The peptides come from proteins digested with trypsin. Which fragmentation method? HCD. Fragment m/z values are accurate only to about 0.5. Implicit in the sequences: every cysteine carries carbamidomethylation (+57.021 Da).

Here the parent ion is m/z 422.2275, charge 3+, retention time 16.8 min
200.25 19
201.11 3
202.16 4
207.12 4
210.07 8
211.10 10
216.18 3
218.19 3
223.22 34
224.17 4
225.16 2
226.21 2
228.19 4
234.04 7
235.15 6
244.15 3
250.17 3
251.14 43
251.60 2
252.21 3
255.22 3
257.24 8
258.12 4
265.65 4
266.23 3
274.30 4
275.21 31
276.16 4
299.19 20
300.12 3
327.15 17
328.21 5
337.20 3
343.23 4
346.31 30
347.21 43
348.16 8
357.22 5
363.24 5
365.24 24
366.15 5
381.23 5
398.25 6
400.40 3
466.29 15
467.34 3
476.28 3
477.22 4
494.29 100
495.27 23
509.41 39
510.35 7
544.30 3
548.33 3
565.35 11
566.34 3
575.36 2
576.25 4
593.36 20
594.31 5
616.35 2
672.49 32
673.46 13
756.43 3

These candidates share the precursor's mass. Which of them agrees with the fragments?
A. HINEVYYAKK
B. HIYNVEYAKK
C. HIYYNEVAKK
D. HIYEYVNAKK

Best fit: A

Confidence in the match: 99%
Fragment assignments: 223.22 = a2, 251.14 = b2, 275.21 = y2, 346.31 = y3, 347.21 = b3-H2O, 365.24 = b3, 366.15 = b3 13C, 466.29 = a4, 476.28 = b4-H2O, 477.22 = b4-NH3, 494.29 = b4, 495.27 = b4 13C, 509.41 = y4, 510.35 = y4 13C, 593.36 = b5, 594.31 = b5 13C, 672.49 = y5, 673.46 = y5 13C, 756.43 = b6